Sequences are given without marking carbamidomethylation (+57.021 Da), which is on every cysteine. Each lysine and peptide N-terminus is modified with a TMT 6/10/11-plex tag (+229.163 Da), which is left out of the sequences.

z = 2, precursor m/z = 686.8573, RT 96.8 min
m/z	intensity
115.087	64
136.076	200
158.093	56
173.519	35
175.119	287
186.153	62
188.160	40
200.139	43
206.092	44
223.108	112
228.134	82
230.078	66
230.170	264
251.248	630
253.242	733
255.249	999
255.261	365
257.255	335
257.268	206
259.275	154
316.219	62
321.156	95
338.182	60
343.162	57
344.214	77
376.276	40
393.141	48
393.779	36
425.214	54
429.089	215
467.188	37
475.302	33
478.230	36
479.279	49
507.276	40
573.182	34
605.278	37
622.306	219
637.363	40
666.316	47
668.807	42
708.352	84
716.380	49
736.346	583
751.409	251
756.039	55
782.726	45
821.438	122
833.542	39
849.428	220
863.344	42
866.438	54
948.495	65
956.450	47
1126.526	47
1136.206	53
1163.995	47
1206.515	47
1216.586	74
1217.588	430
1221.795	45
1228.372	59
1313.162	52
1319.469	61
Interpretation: NYDNLVSYR
Confidence: 99%
Chemical formula: C58[13C]4H94N15[15N]O19; Monoisotopic mass: 1371.6986 Da; Error: +1.1 ppm; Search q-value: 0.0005; Neutral mass: 1371.700 Da
Labelled peaks:
ion	m/z
y1	175.119
y2	338.182
y3	425.214
y5	637.363
y6	751.409
y7	866.438
b1	344.214
b2	507.276
b3	622.306
b4	736.346
b5	849.428
b6	948.495
y1-NH3	158.093
y2-NH3	321.156
b3-NH3	605.278
a1	316.219
a2	479.279
a4	708.352
a5	821.438
int. DNL	343.162
int. YDN	393.141
imm. Y	136.076
intact tag	230.170

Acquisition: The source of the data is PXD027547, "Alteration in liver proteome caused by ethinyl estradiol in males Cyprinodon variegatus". The sample analysed here came from Cyprinodon variegatus. Sample details: run type: fraction series; material: liver; sex: male; TMT mix: 5 ethinyl estradiol 100 ng/L pools and 5 solvent control (DMSO) pools; time: 7 days exposure. Cleaved with trypsin. Data were collected on LTQ Orbitrap Elite.